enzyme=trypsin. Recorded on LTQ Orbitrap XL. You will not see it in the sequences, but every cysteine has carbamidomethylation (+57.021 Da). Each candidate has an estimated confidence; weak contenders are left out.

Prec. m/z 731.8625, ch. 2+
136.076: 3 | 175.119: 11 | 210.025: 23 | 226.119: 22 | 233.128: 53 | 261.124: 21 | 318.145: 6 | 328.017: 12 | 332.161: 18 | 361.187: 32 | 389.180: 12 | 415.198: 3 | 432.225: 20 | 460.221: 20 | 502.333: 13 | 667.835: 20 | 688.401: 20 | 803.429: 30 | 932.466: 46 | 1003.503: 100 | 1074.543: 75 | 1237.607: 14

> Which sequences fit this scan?
- AGPYAAEDADITLR (confidence 0.99)

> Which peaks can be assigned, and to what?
[(136.08, "imm(Y)"), (175.12, "y1"), (226.12, "b3"), (233.13, "internal-PY-CO"), (261.12, "internal-PY"), (318.15, "internal-GPY"), (332.16, "internal-PYA"), (361.19, "a4"), (389.18, "b4"), (432.23, "a5"), (460.22, "b5"), (502.33, "y4"), (667.84, "y12²⁺"), (688.40, "y6"), (803.43, "y7"), (932.47, "y8"), (1003.50, "y9"), (1074.54, "y10"), (1237.61, "y11")]

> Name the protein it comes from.
DNA polymerase I (polA, Q88RK6), residues 480 to 493.

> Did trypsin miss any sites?
Count: 0.

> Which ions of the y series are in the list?
y1, y4, y6, y7, y8, y9, y10, y11 and y12.